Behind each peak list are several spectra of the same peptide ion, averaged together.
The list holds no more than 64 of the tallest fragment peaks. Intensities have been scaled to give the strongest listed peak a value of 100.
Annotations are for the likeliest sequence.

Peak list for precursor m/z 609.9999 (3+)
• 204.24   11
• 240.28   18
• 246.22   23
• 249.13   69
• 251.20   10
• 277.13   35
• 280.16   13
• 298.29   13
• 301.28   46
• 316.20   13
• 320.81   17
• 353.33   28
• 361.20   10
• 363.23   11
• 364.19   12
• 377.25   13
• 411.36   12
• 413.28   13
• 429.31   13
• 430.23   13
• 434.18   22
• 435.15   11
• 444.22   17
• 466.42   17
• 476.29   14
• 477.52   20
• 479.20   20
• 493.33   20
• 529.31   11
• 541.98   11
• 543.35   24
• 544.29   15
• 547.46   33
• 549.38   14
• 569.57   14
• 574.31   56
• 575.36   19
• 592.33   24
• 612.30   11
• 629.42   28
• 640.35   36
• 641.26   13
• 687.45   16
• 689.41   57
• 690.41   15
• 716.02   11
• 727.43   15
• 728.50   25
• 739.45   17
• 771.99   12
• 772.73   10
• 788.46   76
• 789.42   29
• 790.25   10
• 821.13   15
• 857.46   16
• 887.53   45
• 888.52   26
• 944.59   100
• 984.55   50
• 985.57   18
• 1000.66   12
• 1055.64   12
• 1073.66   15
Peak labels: 246.22 y(2) | 361.20 y(3) | 444.22 y(8)++ | 476.29 b(4) | 529.31 b(5)-H2O | 547.46 b(5) | 574.31 y(5) | 575.36 y(5) iso1 | 689.41 y(6) | 690.41 y(6) iso1 | 727.43 b(7)-H2O | 788.46 y(7) | 789.42 y(7) iso1 | 887.53 y(8) | 888.52 y(8) iso1 | 984.55 y(9) | 985.57 y(9) iso1
Plausible peptides: {"ITFNAPTVPVVN(deam)NVDVK": 0.65, "ITFNAPTVPVVNN(deam)VDVK": 0.30}
Taxon: Escherichia coli

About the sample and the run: Species sampled: Escherichia coli. Precursors were fragmented using HCD. Low-resolution MS/MS; allow 0.5 m/z on fragment masses.